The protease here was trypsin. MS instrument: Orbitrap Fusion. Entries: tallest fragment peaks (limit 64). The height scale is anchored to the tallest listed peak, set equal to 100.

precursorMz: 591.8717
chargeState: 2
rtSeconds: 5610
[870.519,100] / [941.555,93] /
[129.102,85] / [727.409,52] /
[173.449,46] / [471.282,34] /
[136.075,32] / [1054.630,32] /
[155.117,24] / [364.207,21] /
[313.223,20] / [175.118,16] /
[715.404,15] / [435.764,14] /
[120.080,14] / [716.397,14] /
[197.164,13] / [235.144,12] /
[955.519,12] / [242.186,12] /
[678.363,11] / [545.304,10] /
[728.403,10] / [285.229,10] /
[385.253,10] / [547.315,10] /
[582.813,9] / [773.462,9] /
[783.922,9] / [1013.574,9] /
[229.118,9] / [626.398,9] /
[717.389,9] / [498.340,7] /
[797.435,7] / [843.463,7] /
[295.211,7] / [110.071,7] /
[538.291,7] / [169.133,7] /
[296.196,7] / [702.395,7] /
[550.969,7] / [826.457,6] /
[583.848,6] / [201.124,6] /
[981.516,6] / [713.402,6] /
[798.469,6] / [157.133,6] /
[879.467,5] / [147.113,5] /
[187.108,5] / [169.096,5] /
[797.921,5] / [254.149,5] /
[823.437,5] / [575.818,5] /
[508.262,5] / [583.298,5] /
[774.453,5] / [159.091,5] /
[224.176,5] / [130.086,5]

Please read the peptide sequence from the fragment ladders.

Precursor m/z = 591.8717, charge = 2+, neutral mass = 1181.729 Da.

Series: y; read from: C-terminus; start: water plus a proton (19.018):
y1 175.118: +156.100 = R
y3 385.253: +210.135 = maybe L/I + P; order not shown
y4 498.340: +113.087 = L/I
y5 626.398: +128.058 = Q
y6 773.462: +147.064 = F
y7 870.519: +97.057 = P
y8 941.555: +71.036 = A
y9 1054.630: +113.075 = L/I
Last y ion to whole peptide (MH+): 128.11 = K

b series (read from the N-terminus; start 1.007, a proton):
b2 242.186: +241.179 = maybe K + L/I; order not shown
b3 313.223: +71.037 = A

What the steps support is KLAPFQL[gap 210.135]R; they leave the rest open. Each L may be isoleucine.

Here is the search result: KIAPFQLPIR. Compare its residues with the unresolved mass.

- PI: calculated 210.137, observed 210.135
Its calculated mass is 1181.728 Da, and the precursor gives 1181.729.

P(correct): 99%
Ion assignments:
* 120.08 = imm. F
* 169.10 = internal AP
* 175.12 = y1
* 224.18 = b2-H2O
* 242.19 = b2
* 285.23 = a3
* 295.21 = b3-H2O
* 296.20 = b3-NH3
* 313.22 = b3
* 385.25 = y3
* 435.76 = y7^2+
* 471.28 = y8^2+
* 498.34 = y4
* 626.40 = y5
* 773.46 = y6
* 870.52 = y7
* 941.56 = y8
* 1054.63 = y9